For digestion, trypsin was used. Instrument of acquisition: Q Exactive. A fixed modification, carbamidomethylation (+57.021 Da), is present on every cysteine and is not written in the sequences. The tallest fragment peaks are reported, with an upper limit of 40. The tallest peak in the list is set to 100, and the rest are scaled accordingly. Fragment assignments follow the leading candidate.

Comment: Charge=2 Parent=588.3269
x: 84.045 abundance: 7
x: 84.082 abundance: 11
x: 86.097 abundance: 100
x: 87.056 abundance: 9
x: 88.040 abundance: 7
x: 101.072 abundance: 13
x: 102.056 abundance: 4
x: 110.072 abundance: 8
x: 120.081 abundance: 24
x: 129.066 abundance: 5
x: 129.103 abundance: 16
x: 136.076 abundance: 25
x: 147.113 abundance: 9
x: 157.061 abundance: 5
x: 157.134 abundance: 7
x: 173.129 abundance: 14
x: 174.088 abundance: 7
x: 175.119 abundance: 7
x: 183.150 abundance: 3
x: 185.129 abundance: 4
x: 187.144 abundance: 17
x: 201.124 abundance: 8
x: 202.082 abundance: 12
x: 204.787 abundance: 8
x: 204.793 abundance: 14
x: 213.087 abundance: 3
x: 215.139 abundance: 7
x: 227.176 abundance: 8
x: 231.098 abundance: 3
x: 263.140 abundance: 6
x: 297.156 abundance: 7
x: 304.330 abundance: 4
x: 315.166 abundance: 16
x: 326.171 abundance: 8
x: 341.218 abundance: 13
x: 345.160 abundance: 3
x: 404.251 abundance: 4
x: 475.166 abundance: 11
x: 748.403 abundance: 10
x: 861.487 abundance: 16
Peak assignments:
mz,ion
86.097,immonium L/I
315.166,b3
129.103,y1-H2O
861.487,y8
173.129,internal-SI-CO
202.082,b2
84.082,immonium K-NH3
748.403,y7
147.113,y1
87.056,a1
227.176,internal-IL
201.124,internal-SI
174.088,a2
297.156,b3-H2O
157.134,internal-AI-CO
404.251,y4
185.129,internal-AI
345.160,internal-LCA
Best match: NSILCAIGTVK (99%)
Modifications: only the fixed ones
Backbone bonds with an ion: 5 of 10
Observed mass: 1174.639 Da